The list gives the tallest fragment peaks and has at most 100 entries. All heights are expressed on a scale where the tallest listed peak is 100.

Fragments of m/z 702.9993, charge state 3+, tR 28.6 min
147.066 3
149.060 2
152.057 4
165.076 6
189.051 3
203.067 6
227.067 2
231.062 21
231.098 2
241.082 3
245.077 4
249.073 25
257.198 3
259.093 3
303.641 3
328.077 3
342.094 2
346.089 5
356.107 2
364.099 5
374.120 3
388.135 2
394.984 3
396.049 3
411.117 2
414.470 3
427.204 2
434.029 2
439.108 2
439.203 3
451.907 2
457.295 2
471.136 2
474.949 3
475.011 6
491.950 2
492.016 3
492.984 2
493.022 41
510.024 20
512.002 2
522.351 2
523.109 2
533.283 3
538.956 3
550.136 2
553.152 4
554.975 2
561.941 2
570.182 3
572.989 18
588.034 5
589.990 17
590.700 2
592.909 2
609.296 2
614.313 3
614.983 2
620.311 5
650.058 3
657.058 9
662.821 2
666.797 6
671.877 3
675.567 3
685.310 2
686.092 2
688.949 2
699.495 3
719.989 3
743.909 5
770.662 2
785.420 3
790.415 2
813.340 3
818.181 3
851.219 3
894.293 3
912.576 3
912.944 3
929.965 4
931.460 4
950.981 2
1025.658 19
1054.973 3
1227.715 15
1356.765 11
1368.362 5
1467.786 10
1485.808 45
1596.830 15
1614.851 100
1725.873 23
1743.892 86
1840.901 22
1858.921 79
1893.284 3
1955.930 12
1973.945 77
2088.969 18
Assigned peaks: b13 1614.851; b14 1743.892; b15 1858.921; b16 1973.945; b12 1485.808; y2 249.073; b14-H2O 1725.873; b15-H2O 1840.901; y2-H2O 231.062; b8 1025.658; b13-H2O 1596.830; b10 1227.715; b16-H2O 1955.930; b11 1356.765; b12-H2O 1467.786; internal SD 203.067; y3-H2O 346.089; y3 364.099; b15^2 929.965; internal DE 245.077; internal EE-H2O 241.082; b7 912.576; b2 257.198; internal EE 259.093; internal DEE 374.120; internal DE-H2O 227.067; internal DEE-H2O 356.107; internal EE-CO 231.098; internal EEE 388.135; b4 522.351
Peptide: KKHKKYVISDEEEEDDD [high]
Molecular formula: C89H139N23O36
Calculated monoisotopic mass: 2105.9753 Da
Error: +0.4 ppm
Share of listed intensity explained: 66%
Bonds covered: 11 of 16
Organism: Homo sapiens
Precursor neutral mass: 2105.976 Da

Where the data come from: In terms of species, the sample is from Homo sapiens. Sample details: material: lung tumor tissue; clinical group: non-small cell lung carcinoma; extract: MHC class I immunoprecipitation (W6/32), eluted peptides. The analysis was done without digesting the sample with a protease. The mass spectrometer was orbitrap.